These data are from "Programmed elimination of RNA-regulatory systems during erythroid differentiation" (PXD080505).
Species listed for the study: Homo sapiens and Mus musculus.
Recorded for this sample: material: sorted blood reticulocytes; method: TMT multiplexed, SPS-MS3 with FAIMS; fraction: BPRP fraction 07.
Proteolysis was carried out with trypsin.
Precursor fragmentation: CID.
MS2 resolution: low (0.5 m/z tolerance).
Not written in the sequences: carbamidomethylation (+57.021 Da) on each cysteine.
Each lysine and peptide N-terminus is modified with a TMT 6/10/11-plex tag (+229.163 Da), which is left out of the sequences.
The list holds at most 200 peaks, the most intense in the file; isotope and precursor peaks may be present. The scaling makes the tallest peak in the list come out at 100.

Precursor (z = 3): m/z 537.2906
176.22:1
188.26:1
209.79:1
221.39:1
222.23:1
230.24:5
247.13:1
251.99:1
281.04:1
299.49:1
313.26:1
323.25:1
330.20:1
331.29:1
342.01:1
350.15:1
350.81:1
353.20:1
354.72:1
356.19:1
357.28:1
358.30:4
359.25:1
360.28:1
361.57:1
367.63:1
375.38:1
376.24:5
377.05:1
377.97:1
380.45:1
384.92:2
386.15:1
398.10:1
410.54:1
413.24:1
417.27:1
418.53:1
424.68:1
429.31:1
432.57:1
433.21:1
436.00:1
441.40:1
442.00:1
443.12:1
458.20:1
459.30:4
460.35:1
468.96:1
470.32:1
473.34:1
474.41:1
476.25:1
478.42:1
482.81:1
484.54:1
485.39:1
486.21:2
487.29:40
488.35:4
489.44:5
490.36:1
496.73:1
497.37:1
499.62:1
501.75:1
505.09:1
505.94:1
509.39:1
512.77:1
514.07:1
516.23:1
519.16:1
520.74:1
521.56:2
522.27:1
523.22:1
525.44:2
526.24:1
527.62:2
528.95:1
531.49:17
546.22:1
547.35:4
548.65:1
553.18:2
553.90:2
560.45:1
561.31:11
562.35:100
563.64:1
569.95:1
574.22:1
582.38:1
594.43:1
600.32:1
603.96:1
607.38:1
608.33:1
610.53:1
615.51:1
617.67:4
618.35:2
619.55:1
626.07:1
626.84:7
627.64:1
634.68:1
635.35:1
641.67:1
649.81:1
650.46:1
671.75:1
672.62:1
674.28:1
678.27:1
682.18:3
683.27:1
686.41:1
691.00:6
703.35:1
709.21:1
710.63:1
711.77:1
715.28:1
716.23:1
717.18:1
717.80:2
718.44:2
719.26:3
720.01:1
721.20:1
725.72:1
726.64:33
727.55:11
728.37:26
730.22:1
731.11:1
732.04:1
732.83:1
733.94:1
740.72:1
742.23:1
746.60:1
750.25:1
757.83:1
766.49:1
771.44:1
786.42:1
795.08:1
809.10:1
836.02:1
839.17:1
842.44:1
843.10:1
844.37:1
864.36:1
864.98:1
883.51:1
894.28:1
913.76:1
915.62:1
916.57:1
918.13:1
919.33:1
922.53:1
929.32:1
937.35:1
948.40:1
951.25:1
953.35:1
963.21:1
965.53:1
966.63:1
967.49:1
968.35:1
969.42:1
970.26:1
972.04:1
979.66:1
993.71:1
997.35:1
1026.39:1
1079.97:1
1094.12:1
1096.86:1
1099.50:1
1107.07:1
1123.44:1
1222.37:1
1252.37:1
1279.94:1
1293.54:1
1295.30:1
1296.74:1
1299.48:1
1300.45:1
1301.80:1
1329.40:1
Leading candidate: QEPGSNQEIK and a sodium ion in place of a proton (+21.982 Da), position not fixed by the fragments [0.90]
Observed mass: 1608.850 Da
Identified fragments: y(1) at 376.24 | y(1) M+1 at 377.05 | a(2) at 459.30 | b(2) at 487.29 | b(2) M+1 at 488.35 | y(2) at 489.44 | y(2) M+1 at 490.36 | precursor-H2O(3+) at 531.49 | b(8)(2+) at 561.31 | y(8)(2+) at 562.35 | y(9)(2+) at 626.84 | b(5) at 728.37